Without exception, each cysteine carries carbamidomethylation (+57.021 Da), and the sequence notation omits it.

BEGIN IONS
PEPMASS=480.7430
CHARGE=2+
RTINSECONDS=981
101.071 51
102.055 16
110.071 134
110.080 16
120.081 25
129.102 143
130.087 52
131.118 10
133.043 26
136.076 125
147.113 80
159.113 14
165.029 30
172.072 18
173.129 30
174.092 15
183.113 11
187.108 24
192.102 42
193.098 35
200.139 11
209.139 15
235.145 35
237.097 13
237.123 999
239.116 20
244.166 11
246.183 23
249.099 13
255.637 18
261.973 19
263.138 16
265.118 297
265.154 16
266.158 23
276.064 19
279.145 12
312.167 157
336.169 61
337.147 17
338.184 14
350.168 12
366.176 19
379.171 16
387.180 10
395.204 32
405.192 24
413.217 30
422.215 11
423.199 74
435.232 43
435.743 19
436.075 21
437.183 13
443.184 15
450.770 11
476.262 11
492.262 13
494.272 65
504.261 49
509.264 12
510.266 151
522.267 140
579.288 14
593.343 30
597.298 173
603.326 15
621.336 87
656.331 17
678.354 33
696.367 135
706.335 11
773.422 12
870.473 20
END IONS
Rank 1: TYVSPTHVG - 0.99
Chemical formula: C43H65N11O14 | Calculated mass: 959.4712 Da | Precursor mass error: +0.2 ppm | Cleavages seen: 5 of 8 | Protein: Mitogen-activated protein kinase 13 (MAPK13, O15264) | Residues: 24-32 | Organism: Homo sapiens | Cleavage: one end was not made by the enzyme | Residues the ladder does not order: T1-Y2, H7-G9
Explained peaks:
ion	m/z
imm. H	110.071
imm. Y	136.076
int. VS-CO	159.113
int. VS	187.108
int. YV-CO	235.145
a2	237.123
y5++	255.637
int. YV	263.138
b2	265.118
y3	312.167
int. PTH	336.169
int. THV	338.184
int. YVS	350.168
y4-H2O	395.204
y4	413.217
int. SPTH	423.199
int. PTHV	435.232
y5	510.266
y6-H2O	579.288
y6	597.298
y7-H2O	678.354
y7	696.367

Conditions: Sample species: Homo sapiens. Sample conditions: treatment: GSK3 beta + SAPK4 (MAPK13) + CK1 delta kinases. Peptides were generated by digestion with trypsin. Acquired on Orbitrap Exploris 480 with HCD.